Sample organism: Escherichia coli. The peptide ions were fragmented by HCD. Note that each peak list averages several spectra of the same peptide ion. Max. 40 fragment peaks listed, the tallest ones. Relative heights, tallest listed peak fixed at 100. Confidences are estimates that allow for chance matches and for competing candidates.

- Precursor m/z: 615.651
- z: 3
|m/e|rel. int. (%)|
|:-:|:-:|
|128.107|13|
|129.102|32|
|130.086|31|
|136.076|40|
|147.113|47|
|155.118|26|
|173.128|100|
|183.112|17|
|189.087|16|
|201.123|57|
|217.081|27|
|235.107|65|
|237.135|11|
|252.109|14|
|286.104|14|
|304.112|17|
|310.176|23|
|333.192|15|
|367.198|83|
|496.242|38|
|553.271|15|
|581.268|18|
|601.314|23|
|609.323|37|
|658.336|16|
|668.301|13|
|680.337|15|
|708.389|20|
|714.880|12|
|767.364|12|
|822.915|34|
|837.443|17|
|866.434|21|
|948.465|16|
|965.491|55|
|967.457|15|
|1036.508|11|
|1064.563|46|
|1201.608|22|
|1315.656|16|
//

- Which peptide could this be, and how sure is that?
  1. LSSELNHVQEVLEGYK, secure

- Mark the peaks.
  y1-H2O	129.10
y1-NH3	130.09
immonium Y	136.08
y1	147.11
a2	173.13
b2-H2O	183.11
int SE-CO	189.09
b2	201.12
int SE	217.08
int HV	237.14
int NH	252.11
int SSE-H2O	286.10
int SSE	304.11
y2	310.18
y3	367.20
y4	496.24
y10++	601.31
y5	609.32
y11++	658.34
y6	708.39
y12++	714.88
y14++	822.92
y7	837.44
y15++	866.43
y8-NH3	948.47
y8	965.49
y9	1064.56
y11	1315.66

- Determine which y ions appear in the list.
  y1, y2, y3, y4, y5, y6, y7, y8, y9, y10, y11, y12, y14 and y15.

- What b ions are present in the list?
  b2.